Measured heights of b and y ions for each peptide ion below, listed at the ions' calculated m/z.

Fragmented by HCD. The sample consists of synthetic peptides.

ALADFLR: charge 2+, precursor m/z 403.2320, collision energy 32
'175.119': 18.01 (y1+)
'185.128': 29.00 (b2+)
'256.166': 1.00 (b3+)
'288.203': 3.00 (y2+)
'435.271': 46.00 (y3+)
'550.298': 25.00 (y4+)
'621.336': 100.00 (y5+)
'734.420': 4.00 (y6+)

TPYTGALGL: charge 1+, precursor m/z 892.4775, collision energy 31
'199.108': 21.00 (b2+)
'362.171': 58.98 (b3+)
'463.219': 33.01 (b4+)
'520.240': 28.00 (b5+)
'531.314': 15.00 (y6+)
'591.277': 100.00 (b6+)
'704.361': 35.01 (b7+)
'791.430': 15.00 (y8+)

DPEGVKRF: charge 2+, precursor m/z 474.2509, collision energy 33
'166.086': 6.00 (y1+)
'213.087': 11.00 (b2+)
'322.187': 5.00 (y2+)
'342.130': 4.00 (b3+)
'368.211': 5.00 (y6++)
'391.711': 3.00 (b7++)
'399.151': 3.00 (b4+)
'416.737': 100.00 (y7++)
'450.282': 9.00 (y3+)
'549.351': 3.00 (y4+)
'606.372': 52.98 (y5+)
'735.415': 37.01 (y6+)
'832.468': 3.00 (y7+)

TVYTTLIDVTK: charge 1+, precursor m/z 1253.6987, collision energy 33
'147.113': 8.22 (y1+)
'201.123': 31.52 (b2+)
'248.160': 31.52 (y2+)
'347.229': 32.89 (y3+)
'364.187': 42.46 (b3+)
'462.256': 100.00 (y4+)
'465.234': 34.25 (b4+)
'566.282': 31.52 (b5+)
'575.340': 83.54 (y5+)
'679.366': 72.61 (b6+)
'688.424': 46.58 (y6+)
'789.472': 35.62 (y7+)
'792.450': 26.03 (b7+)
'890.519': 27.39 (y8+)
'907.477': 42.46 (b8+)
'1006.546': 8.22 (b9+)
'1053.583': 31.52 (y9+)